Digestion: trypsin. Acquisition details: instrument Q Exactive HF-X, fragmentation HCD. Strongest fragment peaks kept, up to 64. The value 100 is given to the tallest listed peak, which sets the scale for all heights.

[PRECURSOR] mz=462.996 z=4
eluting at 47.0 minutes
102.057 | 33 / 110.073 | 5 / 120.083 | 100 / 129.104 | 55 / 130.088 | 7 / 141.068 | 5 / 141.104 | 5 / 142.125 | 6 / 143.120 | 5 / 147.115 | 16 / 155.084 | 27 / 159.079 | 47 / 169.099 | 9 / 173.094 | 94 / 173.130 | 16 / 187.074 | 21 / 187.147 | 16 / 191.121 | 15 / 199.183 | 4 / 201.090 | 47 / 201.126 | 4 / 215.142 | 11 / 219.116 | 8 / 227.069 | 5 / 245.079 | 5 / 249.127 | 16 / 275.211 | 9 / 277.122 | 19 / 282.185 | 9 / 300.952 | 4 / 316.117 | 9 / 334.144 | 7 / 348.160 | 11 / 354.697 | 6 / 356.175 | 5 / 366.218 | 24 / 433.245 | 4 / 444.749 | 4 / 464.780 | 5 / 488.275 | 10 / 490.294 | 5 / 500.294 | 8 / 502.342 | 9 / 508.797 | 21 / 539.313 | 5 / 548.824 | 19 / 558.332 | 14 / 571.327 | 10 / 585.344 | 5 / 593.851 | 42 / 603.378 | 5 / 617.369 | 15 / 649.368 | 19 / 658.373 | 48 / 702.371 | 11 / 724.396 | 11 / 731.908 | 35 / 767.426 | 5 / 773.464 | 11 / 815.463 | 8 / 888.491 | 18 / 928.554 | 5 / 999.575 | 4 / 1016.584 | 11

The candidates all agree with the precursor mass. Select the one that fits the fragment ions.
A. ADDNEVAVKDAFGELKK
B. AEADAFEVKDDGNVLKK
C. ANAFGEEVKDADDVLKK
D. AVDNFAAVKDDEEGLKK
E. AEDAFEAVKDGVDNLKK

Choice E (AEDAFEAVKDGVDNLKK). Ion types: b and y; matched: 3 for A, 11 for B, 2 for C, 2 for D and 17 for E.

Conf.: 99%
Interpreted peaks: 102.057 is imm E, 120.083 is imm F, 129.104 is y1-H2O, 130.088 is y1-NH3, 147.115 is y1, 159.079 is internal DA-CO, 173.094 is a2, 187.074 is internal DA, 191.121 is internal AF-CO, 201.090 is b2, 219.116 is internal AF, 227.069 is internal ED-H2O, 245.079 is internal ED, 249.127 is internal FE-CO, 275.211 is y2, 277.122 is internal FE, 316.117 is b3, 334.144 is internal DAF, 348.160 is internal AFE, 444.749 is y8 2+, 488.275 is y13 3+, 502.342 is y4, 508.797 is y9 2+, 558.332 is y10 2+, 593.851 is y11 2+, 617.369 is y5, 649.368 is y12-H2O 2+, 658.373 is y12 2+, 731.908 is y13 2+, 767.426 is y14 2+, 773.464 is y7, 888.491 is y8, 1016.584 is y9